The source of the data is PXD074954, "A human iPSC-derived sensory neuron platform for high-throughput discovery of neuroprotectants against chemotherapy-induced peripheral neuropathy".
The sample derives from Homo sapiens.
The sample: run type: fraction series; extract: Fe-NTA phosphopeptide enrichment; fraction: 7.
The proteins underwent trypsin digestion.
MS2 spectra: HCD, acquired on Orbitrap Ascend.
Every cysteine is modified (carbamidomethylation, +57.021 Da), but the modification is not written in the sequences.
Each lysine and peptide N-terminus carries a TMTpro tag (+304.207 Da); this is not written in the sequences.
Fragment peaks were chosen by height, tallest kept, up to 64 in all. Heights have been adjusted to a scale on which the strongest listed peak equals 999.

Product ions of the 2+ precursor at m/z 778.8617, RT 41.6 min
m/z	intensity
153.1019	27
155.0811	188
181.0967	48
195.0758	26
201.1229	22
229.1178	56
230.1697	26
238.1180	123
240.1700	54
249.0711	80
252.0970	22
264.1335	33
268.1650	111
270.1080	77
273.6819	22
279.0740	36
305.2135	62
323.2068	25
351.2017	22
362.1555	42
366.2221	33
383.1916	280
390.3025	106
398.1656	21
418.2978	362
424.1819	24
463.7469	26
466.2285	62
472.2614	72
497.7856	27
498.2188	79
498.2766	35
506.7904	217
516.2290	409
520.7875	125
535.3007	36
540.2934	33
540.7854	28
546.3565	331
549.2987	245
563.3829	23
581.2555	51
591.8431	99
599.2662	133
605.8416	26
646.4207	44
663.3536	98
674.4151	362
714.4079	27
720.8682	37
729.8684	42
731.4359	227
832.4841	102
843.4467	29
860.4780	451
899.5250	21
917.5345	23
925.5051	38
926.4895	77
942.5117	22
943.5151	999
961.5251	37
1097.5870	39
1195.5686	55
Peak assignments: 249.0711 -> y2 +DD; 362.1555 -> y3 +L; 516.2290 -> y5 +PG; 418.2978 -> b1 +I; 546.3565 -> b2 +Q; 674.4151 -> b3 +Q; 731.4359 -> b4 +G; 860.4780 -> b5 +E; 1195.5686 -> b8 +T(+79.97)PG; 498.2188 -> y5-H2O; 599.2662 -> y6-H3PO4; 714.4079 -> b4-NH3; 843.4467 -> b5-NH3; 943.5151 -> b6-H3PO4; 1097.5870 -> b8-H3PO4; 390.3025 -> a1; 646.4207 -> a3; 832.4841 -> a5; 729.8684 -> parent-H3PO4²⁺; 155.0811 -> internal-PG; 201.1229 -> internal-LD-CO; 229.1178 -> internal-LD; 268.1650 -> internal-PGL; 279.0740 -> internal-T(+79.97)P; 383.1916 -> internal-PGLD; 305.2135 -> intact tag
Candidate peptides:
1. IQQGET(+79.97)PGLDD [very strong, 99%]
Elemental formula: C56[13C]7H103N14[15N]2O27P | Bond coverage: 8 of 10 | Protein: Zinc finger protein 143 (ZNF143, P52747) | Protein positions: 628-638 | Neutral mass: 1555.709 Da